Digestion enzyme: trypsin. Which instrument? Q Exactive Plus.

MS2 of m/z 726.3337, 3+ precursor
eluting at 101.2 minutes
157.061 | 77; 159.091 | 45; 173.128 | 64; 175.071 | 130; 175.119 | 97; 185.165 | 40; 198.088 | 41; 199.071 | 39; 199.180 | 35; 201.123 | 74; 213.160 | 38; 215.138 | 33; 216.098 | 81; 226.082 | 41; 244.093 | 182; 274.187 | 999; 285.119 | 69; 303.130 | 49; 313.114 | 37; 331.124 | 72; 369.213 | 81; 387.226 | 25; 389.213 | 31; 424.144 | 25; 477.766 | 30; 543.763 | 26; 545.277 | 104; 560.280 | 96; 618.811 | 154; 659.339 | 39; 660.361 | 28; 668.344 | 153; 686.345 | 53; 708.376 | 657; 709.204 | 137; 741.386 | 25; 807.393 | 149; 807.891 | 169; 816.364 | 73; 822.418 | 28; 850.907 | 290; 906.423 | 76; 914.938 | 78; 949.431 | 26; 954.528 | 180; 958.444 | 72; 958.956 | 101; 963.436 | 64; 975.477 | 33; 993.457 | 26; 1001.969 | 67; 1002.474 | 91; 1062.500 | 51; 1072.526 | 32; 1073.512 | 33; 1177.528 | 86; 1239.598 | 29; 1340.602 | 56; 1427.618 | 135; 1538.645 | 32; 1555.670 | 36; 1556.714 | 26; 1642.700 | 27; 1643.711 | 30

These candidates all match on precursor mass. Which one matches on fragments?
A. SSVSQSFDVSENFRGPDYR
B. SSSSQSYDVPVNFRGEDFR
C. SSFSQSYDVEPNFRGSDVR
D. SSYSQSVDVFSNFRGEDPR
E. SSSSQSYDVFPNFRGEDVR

The answer is E. Matched b and y ions: 3 for A, 9 for B, 5 for C, 3 for D and 12 for E.

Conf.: 0.99
Peak assignments: 274.187: y2, 850.907: y14^2, 244.093: b3-18, 807.891: y13^2 M+1, 618.811: y10^2, 668.344: y11^2, 807.393: y13^2, 175.071: b2, 545.277: y9^2, 175.119: y1, 1002.474: y17^2 M+1, 216.098: int SQ, 914.938: y15^2, 157.061: b2-18, 906.423: y15-17^2, 331.124: b4-18, 958.444: y16^2, 285.119: int SSQ-18, 1001.969: y17^2, 303.130: int SSQ, 198.088: int SQ-18, 659.339: y11-18^2, 975.477: y8-17, 1072.526: y9-17, 389.213: y3, 1643.711: b15-17 M+1, 1642.700: b15-17, 993.457: y17-17^2